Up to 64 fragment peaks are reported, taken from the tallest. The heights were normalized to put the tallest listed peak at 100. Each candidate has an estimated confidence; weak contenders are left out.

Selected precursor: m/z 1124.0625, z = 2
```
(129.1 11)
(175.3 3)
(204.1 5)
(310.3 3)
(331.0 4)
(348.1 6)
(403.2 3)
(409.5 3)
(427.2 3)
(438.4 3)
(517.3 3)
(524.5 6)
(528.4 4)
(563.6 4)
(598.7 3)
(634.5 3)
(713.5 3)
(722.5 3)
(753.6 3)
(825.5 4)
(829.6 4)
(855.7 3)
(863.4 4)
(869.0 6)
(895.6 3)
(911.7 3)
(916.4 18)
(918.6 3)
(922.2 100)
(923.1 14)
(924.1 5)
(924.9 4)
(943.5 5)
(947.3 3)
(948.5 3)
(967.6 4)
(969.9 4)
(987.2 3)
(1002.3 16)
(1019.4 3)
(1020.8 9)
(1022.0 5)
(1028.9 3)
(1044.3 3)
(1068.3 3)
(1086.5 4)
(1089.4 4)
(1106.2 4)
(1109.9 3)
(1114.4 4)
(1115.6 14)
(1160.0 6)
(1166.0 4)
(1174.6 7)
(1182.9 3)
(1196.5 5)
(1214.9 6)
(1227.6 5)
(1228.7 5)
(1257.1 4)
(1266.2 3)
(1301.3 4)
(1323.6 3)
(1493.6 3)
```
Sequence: KAGYTLLDYSDPNALTDVYK (0.90)
Modified residues: none
Chemical formula: C102H155N23O34
Theoretical neutral mass: 2246.1107 Da
Precursor error: -0.1 ppm
Bonds covered: 5 of 19
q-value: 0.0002
From protein: Protein translocase subunit SecA (secA, B7KUB4)
Species: Methylorubrum extorquens
Neutral mass: 2246.110 Da
Ions assigned: 129.1 -> y1-H2O, 310.3 -> y2, 403.2 -> b4-NH3, 409.5 -> y3, 524.5 -> y4, 634.5 -> b6, 1020.8 -> y9, 1227.6 -> b11, 1228.7 -> b11 isotope

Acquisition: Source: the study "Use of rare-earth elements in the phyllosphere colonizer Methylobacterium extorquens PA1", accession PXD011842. Sample origin: Methylorubrum extorquens PA1. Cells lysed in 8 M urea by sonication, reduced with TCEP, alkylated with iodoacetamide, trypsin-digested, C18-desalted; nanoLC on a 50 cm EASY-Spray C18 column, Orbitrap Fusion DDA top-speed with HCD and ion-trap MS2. Digested with trypsin. Peptides were fragmented with HCD and the spectra were recorded on Orbitrap Fusion. Fragment masses are of low resolution, good to about 0.5 m/z.